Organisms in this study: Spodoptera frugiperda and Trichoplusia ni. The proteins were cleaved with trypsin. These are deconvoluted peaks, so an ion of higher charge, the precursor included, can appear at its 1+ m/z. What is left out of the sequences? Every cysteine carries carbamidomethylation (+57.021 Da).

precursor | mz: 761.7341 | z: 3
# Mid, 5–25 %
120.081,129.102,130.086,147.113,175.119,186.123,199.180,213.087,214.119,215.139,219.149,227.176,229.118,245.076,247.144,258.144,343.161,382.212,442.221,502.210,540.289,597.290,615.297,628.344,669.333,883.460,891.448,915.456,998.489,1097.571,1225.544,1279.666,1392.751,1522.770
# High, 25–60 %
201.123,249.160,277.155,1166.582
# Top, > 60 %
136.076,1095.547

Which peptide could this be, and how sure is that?
YLIDESGLLIAPDTLEEVHR
Confidence: 99%
Lower-ranked matches: nothing close

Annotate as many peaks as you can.
136.076: Imm-Y
175.119: y1
199.180: internal LI-CO
201.123: internal ID-CO
213.087: internal PD
215.139: internal TL
227.176: internal LI
229.118: internal ID
245.076: internal DE
249.160: a2
258.144: internal SGL
277.155: b2
540.289: y4
669.333: y5
883.460: y7
891.448: b8
998.489: y8
1095.547: y9
1166.582: y10
1279.666: y11
1392.751: y12